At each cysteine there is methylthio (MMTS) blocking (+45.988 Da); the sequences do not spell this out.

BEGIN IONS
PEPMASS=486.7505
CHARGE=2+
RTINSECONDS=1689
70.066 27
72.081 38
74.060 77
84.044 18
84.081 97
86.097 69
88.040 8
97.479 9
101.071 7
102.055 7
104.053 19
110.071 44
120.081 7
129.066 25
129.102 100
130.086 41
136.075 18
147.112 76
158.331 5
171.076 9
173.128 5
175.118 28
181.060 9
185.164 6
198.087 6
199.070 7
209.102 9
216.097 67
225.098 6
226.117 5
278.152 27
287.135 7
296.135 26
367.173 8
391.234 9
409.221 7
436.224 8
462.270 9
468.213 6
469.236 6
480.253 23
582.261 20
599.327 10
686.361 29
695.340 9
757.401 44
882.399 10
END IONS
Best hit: TNASHAIMK
ID confidence: high
Chemical formula: C40H69N13O13S
Theoretical neutral mass: 971.4859 Da
Share of listed intensity explained: 75%
Bond coverage: 8 of 8
From protein: U3 small nucleolar RNA-associated protein 20 (UTP20, P35194)
Protein's organism: Saccharomyces cerevisiae
Measured neutral mass: 971.486 Da
Stretches of unproven order: none
Peak annotations: y1-H2O = 129.102, K-NH3 immonium = 84.081, a1 = 74.060, y1 = 147.112, L/I immonium = 86.097, b2 = 216.097, H immonium = 110.071, y7 = 757.401, y1-NH3 = 130.086, y6 = 686.361, y2 = 278.152, int. ASH = 296.135, b6 = 582.261, M immonium = 104.053, y5 = 599.327, int. HA = 209.102, y3 = 391.234, y4 = 462.270, b7 = 695.340, int. ASHA = 367.173, y8(2+) = 436.224, b2-NH3 = 199.070, b3 = 287.135, b2-H2O = 198.087, int. SH = 225.098

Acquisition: Sample origin: Saccharomyces cerevisiae. Experimental condition: material: whole cell lysate, affinity pulldown eluate; medium: YPD; time: mid-exponential phase. Proteolytic enzyme: trypsin. Measurements were performed with Q Exactive as the instrument.